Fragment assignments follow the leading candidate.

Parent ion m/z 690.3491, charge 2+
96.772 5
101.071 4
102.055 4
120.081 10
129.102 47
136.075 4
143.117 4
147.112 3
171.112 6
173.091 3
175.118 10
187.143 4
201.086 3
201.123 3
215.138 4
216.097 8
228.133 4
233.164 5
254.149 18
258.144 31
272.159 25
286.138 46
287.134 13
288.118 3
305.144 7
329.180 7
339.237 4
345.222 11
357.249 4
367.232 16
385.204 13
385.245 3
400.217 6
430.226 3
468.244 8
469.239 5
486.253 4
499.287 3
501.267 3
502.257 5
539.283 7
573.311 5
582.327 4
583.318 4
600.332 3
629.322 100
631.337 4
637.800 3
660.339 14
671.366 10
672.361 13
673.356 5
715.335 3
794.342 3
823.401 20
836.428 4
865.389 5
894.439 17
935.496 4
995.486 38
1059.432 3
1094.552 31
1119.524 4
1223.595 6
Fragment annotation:
a1: 129.102
b2: 286.138
y9: 995.486
a2: 258.144
y10: 1094.552
int VTA: 272.159
y7: 823.401
int VTA-H2O: 254.149
y8: 894.439
y6: 660.339
b3: 385.204
y1: 175.118
b4-H2O: 468.244
b5-H2O: 539.283
y11: 1223.595
y5: 573.311
imm(E): 102.055
imm(Y): 136.075
b4: 486.253
int TA: 173.091
int VT: 201.123
Best hit: (cam)-VEVTAYSANNVR, probable, 85%; or other, unlikely, 15%
Chemical formula: C58H94N18O21 | Calculated monoisotopic mass: 1378.6841 Da | Precursor error: -0.3 ppm | Matched intensity: 52% | Bond coverage: 8 of 11 | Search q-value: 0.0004 | Stretches of unproven order: A8-V11

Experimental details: The sample: organism: Synechococcus; treatment: cyanophage infection. Enzymatic digestion was performed using trypsin. Fragment spectra were generated by HCD and measured on Q Exactive.